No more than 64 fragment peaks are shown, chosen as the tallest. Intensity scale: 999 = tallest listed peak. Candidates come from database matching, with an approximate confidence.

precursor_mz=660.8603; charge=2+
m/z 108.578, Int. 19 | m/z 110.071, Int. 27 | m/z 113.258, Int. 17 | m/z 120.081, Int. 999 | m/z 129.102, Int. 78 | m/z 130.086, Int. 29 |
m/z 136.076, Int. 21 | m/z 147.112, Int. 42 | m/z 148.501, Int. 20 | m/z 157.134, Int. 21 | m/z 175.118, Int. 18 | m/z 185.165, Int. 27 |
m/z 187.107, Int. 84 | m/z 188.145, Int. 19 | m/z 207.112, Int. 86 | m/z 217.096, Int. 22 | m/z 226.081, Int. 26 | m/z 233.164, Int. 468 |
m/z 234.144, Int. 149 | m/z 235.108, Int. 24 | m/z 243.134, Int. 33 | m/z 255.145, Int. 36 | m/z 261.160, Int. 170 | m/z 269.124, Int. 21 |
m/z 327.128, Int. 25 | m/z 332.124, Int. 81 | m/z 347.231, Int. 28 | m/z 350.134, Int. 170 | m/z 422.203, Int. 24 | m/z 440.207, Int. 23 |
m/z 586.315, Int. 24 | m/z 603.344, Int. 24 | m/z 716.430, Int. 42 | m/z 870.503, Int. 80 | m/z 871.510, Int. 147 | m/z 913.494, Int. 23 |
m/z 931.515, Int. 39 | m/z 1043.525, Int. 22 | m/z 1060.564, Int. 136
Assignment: FLENTLQQLSK, probability 99%
PTMs: none; Precursor error: -1.9 ppm; Explained intensity: 68%; Bonds covered: 7 of 10; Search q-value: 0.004; Observed mass: 1319.706 Da; Residues the ladder does not order: F1-L2, N4-T5
Identified fragments:
imm(F) 120.081
a2 233.164
b2 261.160
y2 234.144
y9 1060.564
y1-18 129.102
y6 716.430
y1 147.112
y8 931.515
internal LE 243.134
y1-17 130.086
y3 347.231
y5-17 586.315
y5 603.344
y9-17 1043.525

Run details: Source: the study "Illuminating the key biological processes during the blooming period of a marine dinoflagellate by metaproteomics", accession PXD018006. Sample from Prorocentrum donghaiense. Sample conditions: material: cells (field phytoplankton); setting: coastal sea, dinoflagellate bloom area; extract: tryptic peptides, high-pH reversed-phase fraction. Proteolytic enzyme: trypsin. Note that the data were acquired on Q Exactive HF with HCD fragmentation.